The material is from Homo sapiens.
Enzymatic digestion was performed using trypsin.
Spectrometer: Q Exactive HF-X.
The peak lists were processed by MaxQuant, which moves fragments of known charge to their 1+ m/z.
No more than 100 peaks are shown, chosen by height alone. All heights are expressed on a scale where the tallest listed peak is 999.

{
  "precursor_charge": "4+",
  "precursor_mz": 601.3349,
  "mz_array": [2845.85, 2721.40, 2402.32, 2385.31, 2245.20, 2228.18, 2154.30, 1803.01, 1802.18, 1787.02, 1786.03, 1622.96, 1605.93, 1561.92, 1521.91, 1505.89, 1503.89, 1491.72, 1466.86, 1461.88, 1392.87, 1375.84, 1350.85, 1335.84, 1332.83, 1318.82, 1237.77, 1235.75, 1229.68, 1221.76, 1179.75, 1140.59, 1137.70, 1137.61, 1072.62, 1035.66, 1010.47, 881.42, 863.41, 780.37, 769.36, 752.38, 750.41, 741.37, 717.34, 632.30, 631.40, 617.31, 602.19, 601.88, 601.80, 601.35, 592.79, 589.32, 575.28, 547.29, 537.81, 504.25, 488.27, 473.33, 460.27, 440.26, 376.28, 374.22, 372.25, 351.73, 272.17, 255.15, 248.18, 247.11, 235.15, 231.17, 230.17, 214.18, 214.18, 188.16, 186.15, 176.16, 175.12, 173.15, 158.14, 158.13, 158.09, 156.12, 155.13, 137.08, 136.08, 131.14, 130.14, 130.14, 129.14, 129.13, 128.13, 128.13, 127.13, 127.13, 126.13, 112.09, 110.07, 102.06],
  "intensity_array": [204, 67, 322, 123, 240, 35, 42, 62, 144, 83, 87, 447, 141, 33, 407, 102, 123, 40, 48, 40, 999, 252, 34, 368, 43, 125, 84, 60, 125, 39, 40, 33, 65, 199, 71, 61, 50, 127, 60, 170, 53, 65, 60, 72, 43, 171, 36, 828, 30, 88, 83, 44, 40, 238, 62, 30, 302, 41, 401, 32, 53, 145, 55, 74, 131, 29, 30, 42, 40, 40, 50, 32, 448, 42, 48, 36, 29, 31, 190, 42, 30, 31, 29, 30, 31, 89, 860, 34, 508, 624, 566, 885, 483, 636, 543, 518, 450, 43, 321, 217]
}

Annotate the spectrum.
y_1 +R = 175.12, y_2 +P = 272.17, y_4 +PA = 440.26, y_10 = 1335.84, y_11 +G = 1392.87, y_12 +E = 1521.91, y_13 +T = 1622.96, y_14 +Y = 1786.03, b_2 +(tmt)-GS = 374.22, b_3 +N = 488.27, b_4 +E = 617.31, b_5 +Y = 780.37, b_6 +T = 881.42, b_7 +E = 1010.47, y_1-NH3 = 158.09, y_2-NH3 = 255.15, y_7-NH3 = 1035.66, y_9-NH3 = 1221.76, y_10-NH3 = 1318.82, y_11-NH3 = 1375.84, y_12-H2O = 1503.89, y_13-NH3 = 1605.93, b_6-H2O = 863.41, a_3 = 460.27, a_4 = 589.32, a_5 = 752.38, precursor = 2402.32, imm. E = 102.06, imm. R-NH3 = 112.09, imm. Y = 136.08, cleaved tag = 230.17, tag reporter = 126.13, tag reporter = 127.13, tag reporter = 127.13, tag reporter = 128.13, tag reporter = 128.13, tag reporter = 129.13, tag reporter = 129.14, tag reporter = 130.14, tag reporter = 130.14, tag reporter = 131.14, imm. Y iso1 = 137.08, cleaved tag iso1 = 231.17, y_14 iso1 = 1787.02

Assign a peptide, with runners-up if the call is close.
(tmt)-GSNEYTEGPSVVK(tmt)RPAPR
ID confidence: near certain

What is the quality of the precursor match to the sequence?
Compared with the calculated m/z (601.3353), the error amounts to -0.6 ppm.

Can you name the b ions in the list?
b2, b3, b4, b5, b6 and b7.